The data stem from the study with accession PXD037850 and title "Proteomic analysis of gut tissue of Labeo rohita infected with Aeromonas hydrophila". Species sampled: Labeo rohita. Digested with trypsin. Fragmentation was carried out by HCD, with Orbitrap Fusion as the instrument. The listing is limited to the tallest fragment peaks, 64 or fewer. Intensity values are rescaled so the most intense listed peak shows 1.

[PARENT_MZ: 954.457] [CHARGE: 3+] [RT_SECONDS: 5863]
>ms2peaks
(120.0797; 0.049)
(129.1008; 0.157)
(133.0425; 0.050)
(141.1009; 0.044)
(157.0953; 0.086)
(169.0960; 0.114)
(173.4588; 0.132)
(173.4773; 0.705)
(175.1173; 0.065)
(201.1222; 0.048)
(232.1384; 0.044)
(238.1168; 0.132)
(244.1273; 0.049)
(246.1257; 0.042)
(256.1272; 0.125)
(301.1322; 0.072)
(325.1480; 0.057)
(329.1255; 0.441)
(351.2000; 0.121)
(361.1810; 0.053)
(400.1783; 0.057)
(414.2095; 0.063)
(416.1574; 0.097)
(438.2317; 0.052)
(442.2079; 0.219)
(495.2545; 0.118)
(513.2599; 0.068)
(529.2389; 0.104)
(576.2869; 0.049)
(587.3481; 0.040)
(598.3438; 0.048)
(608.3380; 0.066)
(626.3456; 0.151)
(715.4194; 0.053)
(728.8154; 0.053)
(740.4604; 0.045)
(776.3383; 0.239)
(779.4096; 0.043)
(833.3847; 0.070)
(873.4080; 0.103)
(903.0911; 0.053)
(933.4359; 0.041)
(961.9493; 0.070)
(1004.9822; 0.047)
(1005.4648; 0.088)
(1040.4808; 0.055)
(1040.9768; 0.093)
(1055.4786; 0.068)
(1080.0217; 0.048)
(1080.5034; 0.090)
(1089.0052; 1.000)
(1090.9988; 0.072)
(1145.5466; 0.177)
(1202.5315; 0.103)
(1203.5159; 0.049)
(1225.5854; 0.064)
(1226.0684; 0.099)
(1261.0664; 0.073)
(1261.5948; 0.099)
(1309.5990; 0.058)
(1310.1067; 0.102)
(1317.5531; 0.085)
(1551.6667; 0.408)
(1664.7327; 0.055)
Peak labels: {"imm(F)": 120.0797, "a1": 129.1008, "imm(C(cam))": 133.0425, "internal PA-CO": 141.1009, "b1": 157.0953, "internal PA": 169.0960, "y1": 175.1173, "internal SI": 201.1222, "y2": 232.1384, "internal SPA-H2O": 238.1168, "b2": 244.1273, "internal SPA": 256.1272, "internal PAC[+57.0215]": 329.1255, "internal PASGS": 400.1783, "internal SPAC[+57.0215]": 416.1574, "internal PAC[+57.0215]L": 442.2079, "internal PASGSI": 513.2599, "y5": 576.2869, "y13²⁺": 776.3383, "y24³⁺": 873.4080, "y19²⁺": 1040.4808, "y19²⁺ isotope": 1040.9768, "y9": 1055.4786, "y20-NH3²⁺": 1080.5034, "y20²⁺": 1089.0052, "y21²⁺": 1145.5466, "y10": 1202.5315, "y23²⁺": 1261.0664, "y24²⁺": 1309.5990, "y24²⁺ isotope": 1310.1067, "y11": 1317.5531, "y13": 1551.6667, "y14": 1664.7327}
Ranked matches:
- [+43.0058]-ISPAC[+57.0215]LPASGSILPHDFGC[+57.0215]YVTGWGR	80%
Measured neutral mass: 2860.349 Da